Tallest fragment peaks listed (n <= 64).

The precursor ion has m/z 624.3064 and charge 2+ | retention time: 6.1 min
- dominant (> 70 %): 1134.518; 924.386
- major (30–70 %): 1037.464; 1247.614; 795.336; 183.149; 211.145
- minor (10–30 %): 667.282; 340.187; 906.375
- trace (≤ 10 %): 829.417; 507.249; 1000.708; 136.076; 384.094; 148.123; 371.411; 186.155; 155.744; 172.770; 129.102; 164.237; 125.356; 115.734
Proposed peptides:
1. LPLEQC(cam)TGSSR, 99%
Molecular formula: C50H86N16O19S; Bonds covered: 6 of 10; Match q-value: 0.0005; Precursor neutral mass: 1246.598 Da
Assignments: 183.15: a2; 211.15: b2; 340.19: int PLE; 507.25: y5; 667.28: y6; 795.34: y7; 906.38: y8-H2O; 924.39: y8; 1037.46: y9; 1134.52: y10

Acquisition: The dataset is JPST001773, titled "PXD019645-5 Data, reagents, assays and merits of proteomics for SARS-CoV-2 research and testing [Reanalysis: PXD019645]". Protease for the digest: trypsin. Tandem mass spectra were obtained on Orbitrap Fusion Lumos.